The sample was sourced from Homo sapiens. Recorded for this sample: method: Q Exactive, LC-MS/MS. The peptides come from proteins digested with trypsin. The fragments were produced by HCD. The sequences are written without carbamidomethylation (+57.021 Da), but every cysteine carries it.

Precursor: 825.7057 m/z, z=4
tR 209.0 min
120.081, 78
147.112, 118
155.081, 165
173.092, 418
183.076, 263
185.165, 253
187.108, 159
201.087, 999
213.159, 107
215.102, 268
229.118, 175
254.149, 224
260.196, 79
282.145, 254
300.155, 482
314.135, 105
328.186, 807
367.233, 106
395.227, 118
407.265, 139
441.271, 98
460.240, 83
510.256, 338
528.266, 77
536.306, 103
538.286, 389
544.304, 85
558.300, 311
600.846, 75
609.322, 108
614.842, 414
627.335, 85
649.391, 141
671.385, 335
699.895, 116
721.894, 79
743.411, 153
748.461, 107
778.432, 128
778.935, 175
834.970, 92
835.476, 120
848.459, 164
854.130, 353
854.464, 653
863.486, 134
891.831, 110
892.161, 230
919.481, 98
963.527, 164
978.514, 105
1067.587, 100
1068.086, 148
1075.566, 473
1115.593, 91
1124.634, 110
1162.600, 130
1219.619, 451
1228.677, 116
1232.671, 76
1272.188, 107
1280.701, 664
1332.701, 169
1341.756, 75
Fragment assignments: 147.11 (y1+), 260.20 (y2+), 407.27 (y3+), 536.31 (y4+), 649.39 (y5+), 748.46 (y6+), 863.49 (y7+), 978.51 (y8+), 1075.57 (y9+), 538.29 (y9++), 1162.60 (y10+), 1219.62 (y11+), 1332.70 (y12+), 1067.59 (y19++), 1280.70 (y23++), 854.13 (y23+++), 891.83 (y24+++), 201.09 (b2+), 300.16 (b3+), 528.27 (b5+), 627.34 (b6+), 848.46 (y16-NH3++), 1272.19 (y23-NH3++), 183.08 (b2-H2O+), 282.15 (b3-H2O+), 395.23 (b4-H2O+), 510.26 (b5-H2O+), 609.32 (b6-H2O+), 173.09 (a2+), 185.17 (int. VL-CO), 187.11 (int. DV-CO), 213.16 (int. VL), 215.10 (int. DV), 229.12 (int. LD), 314.14 (int. PTD), 328.19 (int. VLD), 441.27 (int. LDVI), 120.08 (imm F), 854.46 (y23+++ M+1), 892.16 (y24+++ M+1), 1068.09 (y19++ M+1)
Candidate peptides: {"EAVLDVIPTDIHQRAPVILGSPDDVLEFLK": 0.99}
Modifications: none
Elemental formula: C150H243N37O46
Monoisotopic mass: 3298.7813 Da
Mass error: +3.8 ppm
Explained intensity: 75%
Bond coverage: 18 of 29
Protein: Fructose-1,6-bisphosphatase 1 (FBP1, P09467)
Precursor neutral mass: 3298.794 Da